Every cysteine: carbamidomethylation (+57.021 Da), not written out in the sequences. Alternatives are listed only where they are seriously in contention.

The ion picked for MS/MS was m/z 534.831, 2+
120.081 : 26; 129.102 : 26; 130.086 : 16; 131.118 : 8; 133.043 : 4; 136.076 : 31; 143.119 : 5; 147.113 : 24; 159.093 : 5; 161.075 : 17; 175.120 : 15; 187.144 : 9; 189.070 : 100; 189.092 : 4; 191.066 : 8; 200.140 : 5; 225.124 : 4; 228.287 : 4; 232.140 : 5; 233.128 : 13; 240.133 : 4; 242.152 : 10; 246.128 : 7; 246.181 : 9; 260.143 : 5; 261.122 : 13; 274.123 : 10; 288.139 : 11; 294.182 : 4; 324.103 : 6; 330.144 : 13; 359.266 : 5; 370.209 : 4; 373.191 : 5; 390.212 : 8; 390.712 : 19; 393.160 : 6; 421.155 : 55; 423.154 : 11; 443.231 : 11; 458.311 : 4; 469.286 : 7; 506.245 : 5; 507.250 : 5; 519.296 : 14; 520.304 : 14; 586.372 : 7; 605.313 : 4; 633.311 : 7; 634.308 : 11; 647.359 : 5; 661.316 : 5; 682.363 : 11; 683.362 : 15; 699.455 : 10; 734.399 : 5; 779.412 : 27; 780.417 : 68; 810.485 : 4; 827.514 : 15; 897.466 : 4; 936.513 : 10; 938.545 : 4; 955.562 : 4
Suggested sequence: IQQLQLLGR [0.90]
PTMs: none
Molecular formula: C47H85N15O13
Bond coverage: 7 of 8
Precursor neutral mass: 1067.647 Da
Explained peaks: 175.120 y1 | 225.124 b2-NH3 | 232.140 y2 | 242.152 b2 | 370.209 b3 | 458.311 y4 | 586.372 y5 | 699.455 y6 | 810.485 y7-NH3 | 827.514 y7 | 938.545 y8-NH3 | 955.562 y8
Probable co-eluting peptide: MGVPYCIVK, charge 2, m/z 533.78; its peaks: 147.113 y1 | 189.070 b2 | 246.181 y2 | 288.139 b3 | 359.266 y3 | 519.296 y4 | 682.363 y5 | 779.412 y6

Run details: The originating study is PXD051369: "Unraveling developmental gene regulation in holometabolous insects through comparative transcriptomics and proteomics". The sample is from Bombyx mori. Protease used: trypsin. The instrument in this experiment was Orbitrap Exploris 480; ions were fragmented by HCD.